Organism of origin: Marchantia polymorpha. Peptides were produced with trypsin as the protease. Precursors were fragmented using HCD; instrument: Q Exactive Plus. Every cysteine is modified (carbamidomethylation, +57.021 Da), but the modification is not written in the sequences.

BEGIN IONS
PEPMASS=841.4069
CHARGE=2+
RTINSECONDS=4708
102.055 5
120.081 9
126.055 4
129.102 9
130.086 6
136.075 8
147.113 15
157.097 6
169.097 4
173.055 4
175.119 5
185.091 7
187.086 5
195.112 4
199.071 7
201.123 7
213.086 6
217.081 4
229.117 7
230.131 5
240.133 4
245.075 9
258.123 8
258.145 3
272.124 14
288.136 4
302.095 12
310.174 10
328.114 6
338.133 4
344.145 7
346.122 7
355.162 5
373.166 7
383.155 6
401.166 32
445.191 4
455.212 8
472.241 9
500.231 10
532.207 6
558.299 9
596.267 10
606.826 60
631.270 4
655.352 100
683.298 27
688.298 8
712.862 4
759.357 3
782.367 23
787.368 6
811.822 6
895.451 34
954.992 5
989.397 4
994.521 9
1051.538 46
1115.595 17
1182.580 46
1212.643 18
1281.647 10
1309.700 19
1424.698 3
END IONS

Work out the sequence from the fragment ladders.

A neutral mass of 1680.799 Da follows from the precursor at m/z 841.4069 with charge 2+.

y series, C-terminal residue first, counted from water plus a proton (19.018):
y1 147.113: +128.095 = K
y2 310.174: +163.061 = Y
y? 596.267: +286.093 = an unread stretch
y? 683.298: +87.031 = S
y? 782.367: +99.069 = V
y? 895.451: +113.084 = L/I
y? 994.521: +99.070 = V
y? 1051.538: +57.017 = G
y? 1182.580: +131.042 = M
y? 1281.647: +99.067 = V
MH+ minus the last y ion: 400.16 = an unread stretch

b series, read from the N-terminus, beginning at a proton (1.007):
b? 157.097: +156.090 = a gap that may be R, or G + V (this step gives no order)
b? 272.124: +115.027 = D
b? 401.166: +129.042 = E
b? 500.231: +99.065 = V
b? 631.270: +131.039 = M
b? 688.298: +57.028 = G
b? 787.368: +99.070 = V

So far the sequence reads (156.090 Da)DEVMGVLVS(286.093 Da)YK, with masses in place of the unread parts. Each L may be isoleucine.

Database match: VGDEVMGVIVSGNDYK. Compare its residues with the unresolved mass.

156.090 Da is VG, whose residues add up to 156.090.
286.093 Da is GND, whose residues add up to 286.091.
The whole peptide comes to 1680.803 Da, against 1680.799 measured.

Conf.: 99%
Ions assigned:
ion	m/z
y1	147.113
y2	310.174
y5	596.267
y6	683.298
y7	782.367
y8	895.451
y9	994.521
y10	1051.538
y11	1182.580
y12	1281.647
b2	157.097
b3	272.124
b4	401.166
b5	500.231
b6	631.270
b7	688.298
b8	787.368
y1-NH3	130.086
b4-H2O	383.155
a2	129.102
a5	472.241
internal GD	173.055
internal EV-CO	201.123
internal DE-CO	217.081
internal EV	229.117
internal DE	245.075
internal VMG	288.136
internal GDE	302.095
internal DEV	344.145
imm(E)	102.055
imm(Y)	136.075